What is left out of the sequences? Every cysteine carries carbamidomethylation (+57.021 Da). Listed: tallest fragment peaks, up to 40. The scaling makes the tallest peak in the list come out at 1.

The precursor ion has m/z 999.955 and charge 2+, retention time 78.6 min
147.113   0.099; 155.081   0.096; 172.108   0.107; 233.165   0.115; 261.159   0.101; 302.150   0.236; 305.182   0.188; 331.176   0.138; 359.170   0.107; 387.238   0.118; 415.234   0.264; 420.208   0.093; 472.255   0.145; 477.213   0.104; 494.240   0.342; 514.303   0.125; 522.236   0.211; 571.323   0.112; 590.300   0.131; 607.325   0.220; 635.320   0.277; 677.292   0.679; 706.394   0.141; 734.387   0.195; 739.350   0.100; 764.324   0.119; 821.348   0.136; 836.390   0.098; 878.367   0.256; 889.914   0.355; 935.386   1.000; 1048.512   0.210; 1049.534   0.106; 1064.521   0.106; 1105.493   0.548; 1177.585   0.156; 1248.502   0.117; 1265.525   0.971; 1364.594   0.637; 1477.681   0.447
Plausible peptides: {"YGPGFLVCGIGGGSPCDSAK": "high"}
PTMs: only the fixed ones
Formula: C86H131N23O28S2
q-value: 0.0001
From protein: Alcohol dehydrogenase 3 (GL50803_003861, E2RU89)
Protein positions: 101-120
Observed mass: 1997.895 Da
Order not fixed by the main ion series: Y1-G2, P3-F5, G9-I10, P15-C16, S18-A19
Ions assigned:
ion	m/z
y1	147.113
int GP	155.081
int FL-CO	233.165
int FL	261.159
int PGF	302.150
y3	305.182
int GPGF	359.170
int PGFL	415.234
y4	420.208
a5	494.240
int PGFLV	514.303
b5	522.236
a6	607.325
b6	635.320
y6	677.292
a7	706.394
b7	734.387
y7	764.324
y8	821.348
y9	878.367
y18²⁺	889.914
y10	935.386
b10	1064.521
y12	1105.493
y13-NH3	1248.502
y13	1265.525
y14	1364.594
y15	1477.681

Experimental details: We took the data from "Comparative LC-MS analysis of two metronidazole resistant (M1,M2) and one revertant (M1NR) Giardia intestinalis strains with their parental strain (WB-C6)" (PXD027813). The biological material was derived from Giardia lamblia ATCC 50803. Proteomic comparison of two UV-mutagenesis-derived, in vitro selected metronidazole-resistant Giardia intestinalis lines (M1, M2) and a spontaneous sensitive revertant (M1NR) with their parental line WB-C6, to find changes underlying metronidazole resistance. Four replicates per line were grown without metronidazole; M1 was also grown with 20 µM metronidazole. Trophozoites grown to 80% confluence in TYI-S-33, PBS-washed pellets lysed in octyl glucopyranoside/6 M urea, reduced, alkylated, on-filter trypsin digest; label-free 150 min C18 reversed-phase gradient on Q Exactive Plus Orbitrap. Sample details: material: trophozoite cells; medium: TYI-S-33; strain: WB-C6; genotype: parental, metronidazole sensitive. Digested with trypsin. Instrument: Q Exactive Plus; fragmentation: HCD.